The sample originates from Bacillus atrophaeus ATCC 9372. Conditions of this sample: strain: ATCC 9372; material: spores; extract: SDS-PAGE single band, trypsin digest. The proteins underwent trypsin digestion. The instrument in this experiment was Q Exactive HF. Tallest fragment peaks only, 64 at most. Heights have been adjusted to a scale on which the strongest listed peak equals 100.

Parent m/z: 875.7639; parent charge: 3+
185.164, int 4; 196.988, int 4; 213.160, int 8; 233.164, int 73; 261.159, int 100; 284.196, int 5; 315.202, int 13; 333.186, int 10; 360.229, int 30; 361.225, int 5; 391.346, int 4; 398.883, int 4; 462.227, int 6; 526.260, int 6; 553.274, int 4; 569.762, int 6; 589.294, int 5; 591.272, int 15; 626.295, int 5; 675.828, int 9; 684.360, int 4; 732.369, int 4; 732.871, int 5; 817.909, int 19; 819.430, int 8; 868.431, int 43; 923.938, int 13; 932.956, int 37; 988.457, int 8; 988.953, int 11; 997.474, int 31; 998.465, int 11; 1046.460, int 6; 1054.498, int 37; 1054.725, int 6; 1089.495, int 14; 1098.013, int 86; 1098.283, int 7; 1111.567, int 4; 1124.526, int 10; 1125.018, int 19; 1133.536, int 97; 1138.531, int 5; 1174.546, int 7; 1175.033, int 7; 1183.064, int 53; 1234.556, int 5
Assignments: {"int(LV-28)": 185.164, "int(LV)": 213.160, "a(2)": 233.164, "b(2)": 261.159, "int(LVA)": 284.196, "y(3)": 333.186, "b(3)": 360.229, "y(4)": 462.227, "y(9)^2": 569.762, "y(5)": 591.272, "y(10)^2": 626.295, "y(11)^2": 675.828, "y(12)^2": 732.369, "y(12)^2+i": 732.871, "y(14)^2": 817.909, "y(15)^2": 868.431, "y(16)-18^2": 923.938, "y(16)^2": 932.956, "y(17)-18^2": 988.457, "y(17)-17^2": 988.953, "y(17)^2": 997.474, "y(18)^2": 1054.498, "y(19)-17^2": 1089.495, "y(19)^2": 1098.013, "y(20)-18^2": 1124.526, "y(20)-17^2": 1125.018, "y(20)^2": 1133.536, "y(9)": 1138.531, "y(21)-17^2": 1174.546, "y(21)^2": 1183.064, "y(10)-17": 1234.556}
Ranking:
1. FLVASNEETGNLVLFERDEETGR (99%)
Mods: none
Elemental formula: C113H177N31O41
Calculated monoisotopic mass: 2624.2718 Da
Error: -0.7 ppm
Share of listed intensity explained: 89%
Bond coverage: 15 of 22
Source protein: 6-phosphogluconolactonase (BATR1942_04190, A0ABN3Z899)
Protein positions: 305-327
Protein's organism: Bacillus atrophaeus
Observed mass: 2624.270 Da
Order taken from the database: F1-L2, G10-N11, F15-D18, T21-R23